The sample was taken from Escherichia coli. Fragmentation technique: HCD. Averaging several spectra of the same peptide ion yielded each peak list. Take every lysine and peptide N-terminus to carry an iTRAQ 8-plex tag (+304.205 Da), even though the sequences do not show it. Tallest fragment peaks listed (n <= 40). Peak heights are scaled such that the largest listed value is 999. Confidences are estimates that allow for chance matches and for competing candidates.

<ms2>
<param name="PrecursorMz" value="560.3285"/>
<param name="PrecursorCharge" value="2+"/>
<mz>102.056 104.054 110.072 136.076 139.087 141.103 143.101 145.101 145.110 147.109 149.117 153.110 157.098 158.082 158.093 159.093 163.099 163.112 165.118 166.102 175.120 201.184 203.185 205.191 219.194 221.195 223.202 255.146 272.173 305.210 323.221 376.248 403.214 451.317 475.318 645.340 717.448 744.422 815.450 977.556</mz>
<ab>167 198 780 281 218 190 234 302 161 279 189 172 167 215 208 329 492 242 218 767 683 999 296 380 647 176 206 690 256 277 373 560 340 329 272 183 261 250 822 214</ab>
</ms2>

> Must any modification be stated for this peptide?
Modifications to report: none.

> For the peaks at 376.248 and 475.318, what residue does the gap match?
They sit 99.070 apart, and that matches valine (V) (residue mass 99.068).

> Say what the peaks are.
y1 (175.120), y2 (272.173), y3 (403.214), y5 (645.340), b1 (376.248), b2 (475.318), b4 (717.448), y1-NH3 (158.093), y2-NH3 (255.146), imm(E) (102.056), imm(M) (104.054), tag ion (305.210)

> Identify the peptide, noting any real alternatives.
AVLEMPR, probability 99%

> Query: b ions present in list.
b1, b2 and b4.

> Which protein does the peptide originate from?
Methionyl-tRNA formyltransferase (fmt, P23882), residues 98 to 104.

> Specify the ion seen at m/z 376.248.
m/z 376.248 represents b1, namely the first residue (A), charge 1+.